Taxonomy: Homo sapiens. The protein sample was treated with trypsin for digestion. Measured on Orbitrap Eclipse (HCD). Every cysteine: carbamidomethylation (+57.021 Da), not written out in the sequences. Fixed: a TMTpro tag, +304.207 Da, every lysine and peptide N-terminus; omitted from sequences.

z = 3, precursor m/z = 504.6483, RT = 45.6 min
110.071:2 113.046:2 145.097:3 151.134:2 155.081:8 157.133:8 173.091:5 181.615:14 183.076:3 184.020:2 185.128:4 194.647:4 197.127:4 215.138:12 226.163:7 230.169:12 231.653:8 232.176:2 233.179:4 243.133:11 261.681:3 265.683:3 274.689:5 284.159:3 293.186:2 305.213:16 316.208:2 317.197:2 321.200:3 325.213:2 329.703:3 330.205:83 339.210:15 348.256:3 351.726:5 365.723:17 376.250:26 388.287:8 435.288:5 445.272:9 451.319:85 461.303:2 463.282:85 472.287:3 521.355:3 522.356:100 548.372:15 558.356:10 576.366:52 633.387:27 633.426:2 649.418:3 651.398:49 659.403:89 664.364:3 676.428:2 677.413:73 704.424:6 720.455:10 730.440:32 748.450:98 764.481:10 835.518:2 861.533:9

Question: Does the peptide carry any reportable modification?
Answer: No.

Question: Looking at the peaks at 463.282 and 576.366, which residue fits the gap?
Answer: The gap is 113.084, which matches leucine or isoleucine (L/I), residue mass 113.084.

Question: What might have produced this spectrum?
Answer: {"ASITALEAK": "secure"}

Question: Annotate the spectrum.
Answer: 522.356 = y2, 748.450 = b5, 659.403 = b4-H2O, 463.282 = b2, 451.319 = y1, 677.413 = b4, 576.366 = b3, 651.398 = y3, 730.440 = b5-H2O, 633.387 = y3-H2O, 376.250 = b1, 305.213 = tag ion, 548.372 = a3, 215.138 = int. IT, 243.133 = int. LE, 720.455 = a5, 764.481 = y4, 558.356 = b3-H2O, 445.272 = b2-H2O, 861.533 = b6, 157.133 = int. AL-CO, 155.081 = int. TA-H2O, 226.163 = y1²⁺, 173.091 = int. TA, 435.288 = a2, 185.128 = int. AL, 197.127 = int. IT-H2O, 348.256 = a1, 261.681 = y2²⁺, 649.418 = a4, 145.097 = int. TA-CO, 317.197 = y3-H2O²⁺, 835.518 = y5

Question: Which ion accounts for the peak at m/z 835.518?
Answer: The peak at m/z 835.518 is y5: the last 5 residues (ALEAK), charge 1+.

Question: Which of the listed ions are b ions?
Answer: b1, b2, b3, b4, b5 and b6.

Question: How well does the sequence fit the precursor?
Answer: We calculate m/z 504.6478, so the error is +1.0 ppm.

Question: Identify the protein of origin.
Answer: Myosin-9 (MYH9, P35579), residues 1807 to 1815.